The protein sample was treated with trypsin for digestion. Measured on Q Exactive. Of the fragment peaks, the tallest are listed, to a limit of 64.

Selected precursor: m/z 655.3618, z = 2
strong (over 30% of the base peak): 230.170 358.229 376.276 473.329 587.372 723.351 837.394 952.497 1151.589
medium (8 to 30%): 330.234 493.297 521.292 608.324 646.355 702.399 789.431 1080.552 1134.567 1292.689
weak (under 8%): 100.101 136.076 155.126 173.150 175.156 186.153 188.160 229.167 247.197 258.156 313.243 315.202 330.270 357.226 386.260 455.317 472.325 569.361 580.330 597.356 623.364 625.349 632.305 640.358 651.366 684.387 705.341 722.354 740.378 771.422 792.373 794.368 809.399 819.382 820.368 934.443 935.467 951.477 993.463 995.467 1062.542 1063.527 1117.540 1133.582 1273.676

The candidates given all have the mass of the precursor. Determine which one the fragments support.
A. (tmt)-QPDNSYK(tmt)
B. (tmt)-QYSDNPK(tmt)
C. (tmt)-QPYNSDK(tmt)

The answer is (tmt)-QYSDNPK(tmt), option B.

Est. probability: 99%
Marked peaks: immonium Y = 136.076; whole tag = 230.170; a1 = 330.234; b1 = 358.229; y1 = 376.276; y2-H2O = 455.317; y2 = 473.329; a2 = 493.297; b2 = 521.292; y3-H2O = 569.361; a3 = 580.330; y3 = 587.372; b3 = 608.324; p-H2O^2 = 646.355; y4-H2O = 684.387; y4 = 702.399; b4-H2O = 705.341; b4 = 723.351; y5-H2O = 771.422; y5 = 789.431; a5 = 809.399; b5-H2O = 819.382; b5-NH3 = 820.368; b5 = 837.394; b6 = 934.443; y6-NH3 = 935.467; y6 = 952.497